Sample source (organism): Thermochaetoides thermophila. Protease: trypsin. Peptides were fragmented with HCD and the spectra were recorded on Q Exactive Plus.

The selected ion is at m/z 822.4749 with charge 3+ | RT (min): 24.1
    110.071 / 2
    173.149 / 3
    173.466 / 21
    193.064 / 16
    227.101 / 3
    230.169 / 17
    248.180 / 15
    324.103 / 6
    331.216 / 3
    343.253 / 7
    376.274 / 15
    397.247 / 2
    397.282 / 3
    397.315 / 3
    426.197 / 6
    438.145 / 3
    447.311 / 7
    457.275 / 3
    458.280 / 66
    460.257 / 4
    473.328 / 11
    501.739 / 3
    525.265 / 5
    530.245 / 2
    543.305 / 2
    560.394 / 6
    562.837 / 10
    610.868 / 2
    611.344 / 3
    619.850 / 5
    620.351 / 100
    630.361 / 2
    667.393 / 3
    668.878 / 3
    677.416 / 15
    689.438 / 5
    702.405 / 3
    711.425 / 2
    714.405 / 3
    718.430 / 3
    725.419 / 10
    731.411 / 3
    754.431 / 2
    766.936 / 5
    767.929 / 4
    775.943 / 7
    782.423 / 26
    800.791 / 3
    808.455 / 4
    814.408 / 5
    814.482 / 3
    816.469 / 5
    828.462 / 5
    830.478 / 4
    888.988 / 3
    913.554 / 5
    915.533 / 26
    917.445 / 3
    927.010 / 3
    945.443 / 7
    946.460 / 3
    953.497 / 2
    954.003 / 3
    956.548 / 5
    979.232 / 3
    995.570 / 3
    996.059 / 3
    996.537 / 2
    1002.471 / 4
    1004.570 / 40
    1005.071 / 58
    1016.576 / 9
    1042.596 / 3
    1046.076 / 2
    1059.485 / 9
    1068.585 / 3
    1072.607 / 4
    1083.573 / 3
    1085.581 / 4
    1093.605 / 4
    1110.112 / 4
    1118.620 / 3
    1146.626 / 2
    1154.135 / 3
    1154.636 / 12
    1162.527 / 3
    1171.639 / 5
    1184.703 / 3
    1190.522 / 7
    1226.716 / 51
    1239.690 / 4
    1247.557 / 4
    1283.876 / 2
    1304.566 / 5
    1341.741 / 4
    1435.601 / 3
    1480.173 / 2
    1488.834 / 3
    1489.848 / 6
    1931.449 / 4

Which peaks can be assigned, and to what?
376.274: y1, 447.311: y2, 560.394: y3, 689.438: y4, 915.533: y6, 1016.576: y7, 1226.716: y9, 1341.741: y10, 1004.570: y14^2, 343.253: b1, 458.280: b2, 562.837: b6^2, 1239.690: b7, 620.351: b7^2, 668.878: b8^2, 725.419: b9^2, 775.943: b10^2, 888.988: b12^2, 995.570: y14-H2O^2, 996.059: y14-NH3^2, 611.344: b7-H2O^2, 766.936: b10-H2O^2, 816.469: prec-H2O^3, 227.101: internal-PE, 667.393: internal-DPPK(tmt), 782.423: internal-PPK(tmt)DD, 230.169: whole tag, 1005.071: y14^2+i

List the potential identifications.
(tmt)-LDPPK(tmt)DDPITPEELAK(tmt) 99%
Probably co-isolated: (tmt)-TELGALVEEPK(tmt) (2+), giving 460.257: b2, 473.328: y2, 630.361: b4, 731.411: y4, 814.482: b6, 830.478: y5, 913.554: b7, 1042.596: b8, 1171.639: b9, 1184.703: y9